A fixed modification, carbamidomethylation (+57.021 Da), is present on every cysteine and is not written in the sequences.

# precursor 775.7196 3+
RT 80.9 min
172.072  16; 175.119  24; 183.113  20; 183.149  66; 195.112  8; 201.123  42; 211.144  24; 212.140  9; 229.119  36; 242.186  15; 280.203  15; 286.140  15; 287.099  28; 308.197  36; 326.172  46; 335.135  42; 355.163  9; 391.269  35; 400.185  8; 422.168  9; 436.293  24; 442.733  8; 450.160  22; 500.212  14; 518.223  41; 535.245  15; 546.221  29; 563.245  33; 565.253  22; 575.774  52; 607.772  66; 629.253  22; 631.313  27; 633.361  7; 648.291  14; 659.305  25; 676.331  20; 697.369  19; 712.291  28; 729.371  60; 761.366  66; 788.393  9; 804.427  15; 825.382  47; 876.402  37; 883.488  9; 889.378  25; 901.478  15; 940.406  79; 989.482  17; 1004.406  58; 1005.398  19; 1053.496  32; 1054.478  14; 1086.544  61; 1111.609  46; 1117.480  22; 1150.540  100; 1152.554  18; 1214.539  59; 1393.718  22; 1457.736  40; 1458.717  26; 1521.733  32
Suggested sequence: LDGNYLKPPIPLDLM[+15.9949]M[+15.9949]CFR (near certain, 99%)
Elemental formula: C104H165N25O29S3
Share of listed intensity explained: 65%
Bonds covered: 13 of 18
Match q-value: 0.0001
Peak labels: 175.119 -> y1, 201.123 -> a2, 229.119 -> b2, 286.140 -> b3, 287.099 -> internal DGN, 308.197 -> internal PPI, 326.172 -> internal PLD, 335.135 -> internal GNY, 400.185 -> b4, 436.293 -> internal LKPP, 442.733 -> b8-NH3++, 450.160 -> internal DGNY, 546.221 -> b5-NH3, 563.245 -> b5, 565.253 -> y4-CH4SO, 575.774 -> y9-CH4SO++, 607.772 -> y9++, 629.253 -> y4, 633.361 -> internal PPIPLD, 659.305 -> b6-NH3, 676.331 -> b6, 712.291 -> y5-CH4SO, 729.371 -> y12-CH4SO++, 761.366 -> y12++, 804.427 -> b7, 889.378 -> y6, 901.478 -> b8, 940.406 -> y7-CH4SO, 1004.406 -> y7, 1111.609 -> b10, 1117.480 -> y8, 1150.540 -> y9-CH4SO, 1214.539 -> y9, 1457.736 -> y12-CH4SO, 1521.733 -> y12

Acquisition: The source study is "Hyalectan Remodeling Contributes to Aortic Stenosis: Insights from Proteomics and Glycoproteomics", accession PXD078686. Species: Homo sapiens. Human aortic valve leaflets from heart transplant donors (controls) and from patients with calcific aortic valve disease, the latter split into noncalcified and calcified regions, were profiled by extracellular matrix proteomics to study hyalectan remodelling. This dataset holds the guanidine hydrochloride (core matrisome) extracts. The sample: material: aortic valve leaflet; extract: 4 M guanidine hydrochloride extract (core matrisome), deglycosylated. For digestion, trypsin was used. Acquisition details: instrument Q Exactive HF, fragmentation HCD.